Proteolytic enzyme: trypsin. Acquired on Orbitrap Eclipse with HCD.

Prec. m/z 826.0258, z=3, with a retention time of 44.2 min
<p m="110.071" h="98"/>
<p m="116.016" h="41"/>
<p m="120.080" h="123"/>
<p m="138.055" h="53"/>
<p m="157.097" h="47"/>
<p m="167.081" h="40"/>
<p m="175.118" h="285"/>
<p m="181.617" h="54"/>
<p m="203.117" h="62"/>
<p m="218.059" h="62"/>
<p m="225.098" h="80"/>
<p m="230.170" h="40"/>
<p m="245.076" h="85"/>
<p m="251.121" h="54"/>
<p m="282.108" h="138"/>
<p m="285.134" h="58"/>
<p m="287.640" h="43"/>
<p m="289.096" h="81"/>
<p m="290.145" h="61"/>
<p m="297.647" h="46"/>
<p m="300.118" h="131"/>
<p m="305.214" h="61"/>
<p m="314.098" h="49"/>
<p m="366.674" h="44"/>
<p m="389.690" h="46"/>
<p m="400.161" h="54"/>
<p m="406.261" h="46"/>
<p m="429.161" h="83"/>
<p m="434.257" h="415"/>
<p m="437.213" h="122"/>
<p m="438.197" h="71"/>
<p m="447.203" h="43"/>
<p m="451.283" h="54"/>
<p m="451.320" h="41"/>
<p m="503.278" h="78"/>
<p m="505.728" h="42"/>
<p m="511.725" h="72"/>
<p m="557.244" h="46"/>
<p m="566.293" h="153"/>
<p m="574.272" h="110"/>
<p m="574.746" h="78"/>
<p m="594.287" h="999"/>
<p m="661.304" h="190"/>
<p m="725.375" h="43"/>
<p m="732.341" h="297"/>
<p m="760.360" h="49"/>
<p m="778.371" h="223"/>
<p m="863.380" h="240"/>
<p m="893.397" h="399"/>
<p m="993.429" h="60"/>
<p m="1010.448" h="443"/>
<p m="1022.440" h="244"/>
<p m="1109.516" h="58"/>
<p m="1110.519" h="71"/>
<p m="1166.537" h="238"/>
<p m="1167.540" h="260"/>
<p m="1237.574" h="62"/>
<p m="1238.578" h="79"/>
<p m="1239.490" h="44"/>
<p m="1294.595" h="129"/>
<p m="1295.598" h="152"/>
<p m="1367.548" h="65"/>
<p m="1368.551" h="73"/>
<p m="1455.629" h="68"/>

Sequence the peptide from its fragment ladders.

The neutral mass calculated from the precursor m/z 826.0258 and charge 3+ is 2475.056 Da.

y ladder (C-terminus first), start = water + proton (19.018):
y1 175.118: +156.100 = R
y2 290.145: +115.027 = D
y3 437.213: +147.068 = F
y4 574.272: +137.059 = H
y5 661.304: +87.032 = S
y6 732.341: +71.037 = A
y7 863.380: +131.039 = M
y8 1010.448: +147.068 = F
y9 1109.516: +99.068 = V
y10 1166.537: +57.021 = G
y11 1237.574: +71.037 = A
y12 1294.595: +57.021 = G
The whole peptide (MH+) lies 1181.47 above the last y ion, matching an open gap

b series read N-terminus first; origin at a proton (1.007):
b1 434.257: +433.250 = E with the terminal +304.21
b2 594.287: +160.030 = C(+57.02)
b4 778.371: +184.084 = tentatively P + S, order unknown
b5 893.397: +115.026 = D
b6 1022.440: +129.043 = E
b8 1239.490: +217.050 = tentatively C(+57.02) + G, order unknown
b? 1367.548: +128.058 = tentatively Q, or A + G, order unknown

From b 1022.440, y 1294.595 and the neutral mass: 160.04 = C(+57.02)

Result: [TMTpro]-EC[Carbamidomethyl](184.084 Da)DEC[Carbamidomethyl]GAGVFMASHFDR, incomplete where a mass is shown.

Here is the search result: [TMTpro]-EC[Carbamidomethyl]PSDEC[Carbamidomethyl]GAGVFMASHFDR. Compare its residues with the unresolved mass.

Gap 184.084 -> PS (184.085)
The whole peptide comes to 2475.058 Da, against 2475.056 measured.

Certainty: very high
Fragment matches: imm H at 110.071, imm F at 120.080, internal GV at 157.097, y_1 at 175.118, internal C[Carbamidomethyl]G at 218.059, internal SH at 225.098, internal DE at 245.076, internal PSD-18 at 282.108, internal HF at 285.134, y_4^2+ at 287.640, internal C[Carbamidomethyl]GA at 289.096, y_2 at 290.145, internal PSD at 300.118, whole tag at 305.214, y_6^2+ at 366.674, internal HFD at 400.161, a_1 at 406.261, internal PSDE at 429.161, b_1 at 434.257, y_3 at 437.213, y_8^2+ at 505.728, y_4-17 at 557.244, a_2 at 566.293, y_4 at 574.272, b_2 at 594.287, y_5 at 661.304, y_6 at 732.341, b_4-18 at 760.360, b_4 at 778.371, y_7 at 863.380, b_5 at 893.397, y_8-17 at 993.429, y_8 at 1010.448, b_6 at 1022.440, y_9 at 1109.516, y_9 isotope at 1110.519, y_10 at 1166.537, y_10 isotope at 1167.540, y_11 at 1237.574, y_11 isotope at 1238.578, b_8 at 1239.490, y_12 at 1294.595, y_12 isotope at 1295.598, b_10 at 1367.548, b_10 isotope at 1368.551